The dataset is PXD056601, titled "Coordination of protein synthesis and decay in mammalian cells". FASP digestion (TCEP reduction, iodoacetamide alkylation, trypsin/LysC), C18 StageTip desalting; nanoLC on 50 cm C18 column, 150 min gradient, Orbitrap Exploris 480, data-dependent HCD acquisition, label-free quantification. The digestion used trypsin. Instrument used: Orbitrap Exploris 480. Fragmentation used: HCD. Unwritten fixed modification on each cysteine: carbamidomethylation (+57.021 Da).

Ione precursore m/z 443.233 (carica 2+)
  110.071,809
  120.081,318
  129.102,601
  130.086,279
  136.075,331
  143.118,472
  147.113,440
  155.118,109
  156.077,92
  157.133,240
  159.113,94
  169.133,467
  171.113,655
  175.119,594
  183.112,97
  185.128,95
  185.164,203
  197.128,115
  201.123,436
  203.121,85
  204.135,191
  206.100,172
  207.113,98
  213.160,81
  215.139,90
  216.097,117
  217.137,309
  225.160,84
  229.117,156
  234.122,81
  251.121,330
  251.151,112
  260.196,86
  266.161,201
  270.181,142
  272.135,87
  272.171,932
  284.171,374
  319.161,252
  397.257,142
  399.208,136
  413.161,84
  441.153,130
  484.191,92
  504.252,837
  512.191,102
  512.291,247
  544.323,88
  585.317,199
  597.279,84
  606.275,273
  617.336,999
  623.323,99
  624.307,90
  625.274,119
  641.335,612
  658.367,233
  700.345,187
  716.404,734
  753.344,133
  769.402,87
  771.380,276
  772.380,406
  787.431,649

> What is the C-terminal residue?
Arginine, written R.

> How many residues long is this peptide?
It contains 7 residues.

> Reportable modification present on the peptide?
No.

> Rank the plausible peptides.
LMELSHR (confident)

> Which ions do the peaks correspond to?
m/z 110.071: imm. H
m/z 175.119: y1
m/z 217.137: a2
m/z 399.208: y3
m/z 512.291: y4
m/z 623.323: y5-H2O
m/z 624.307: y5-NH3
m/z 641.335: y5
m/z 772.380: y6
Probable co-eluting peptide: IADMGHLK (2+, m/z 442.74): y1 147.113, b2 185.128, y2 260.196, y3 397.257, y5 585.317, b6 625.274, y6 700.345, y7 771.380